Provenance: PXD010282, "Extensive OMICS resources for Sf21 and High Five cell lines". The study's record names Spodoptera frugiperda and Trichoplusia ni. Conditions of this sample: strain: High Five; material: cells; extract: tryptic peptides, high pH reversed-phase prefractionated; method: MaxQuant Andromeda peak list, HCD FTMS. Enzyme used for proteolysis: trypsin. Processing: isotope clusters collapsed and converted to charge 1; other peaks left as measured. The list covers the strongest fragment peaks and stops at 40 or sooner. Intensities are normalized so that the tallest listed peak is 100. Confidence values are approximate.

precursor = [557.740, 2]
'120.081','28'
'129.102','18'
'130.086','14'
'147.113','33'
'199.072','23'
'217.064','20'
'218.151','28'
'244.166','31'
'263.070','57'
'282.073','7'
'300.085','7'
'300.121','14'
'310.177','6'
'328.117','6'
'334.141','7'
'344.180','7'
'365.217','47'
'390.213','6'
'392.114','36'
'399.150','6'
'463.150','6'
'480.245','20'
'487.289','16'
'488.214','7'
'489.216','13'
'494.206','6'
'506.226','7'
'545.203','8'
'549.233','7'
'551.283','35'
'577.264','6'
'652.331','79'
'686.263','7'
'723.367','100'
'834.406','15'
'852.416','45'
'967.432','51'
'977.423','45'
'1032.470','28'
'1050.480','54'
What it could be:
* M[Oxidation]DEATADFAK: 99%
Mods: oxidation on M1; Elemental formula: C46H71N11O19S; Monoisotopic mass: 1113.4648 Da; Explained intensity: 70%; Bond coverage: 9 of 9; Protein: Mitochondrial import receptor subunit TOM70 (LOC113497203, A0A7E5VVS0); Taxon: Trichoplusia ni; Observed mass: 1113.465 Da
Annotated peaks: 120.081 = Imm-F, 129.102 = y1-H2O, 130.086 = y1-NH3, 147.113 = y1, 199.072 = b2-CH4SO, 218.151 = y2, 263.070 = b2, 328.117 = b3-CH4SO, 334.141 = int. ADF, 365.217 = y3, 392.114 = b3, 399.150 = b4-CH4SO, 463.150 = b4, 480.245 = y4, 549.233 = precursor-NH3++, 551.283 = y5, 652.331 = y6, 686.263 = b7-CH4SO, 723.367 = y7, 834.406 = y8-H2O, 852.416 = y8, 967.432 = y9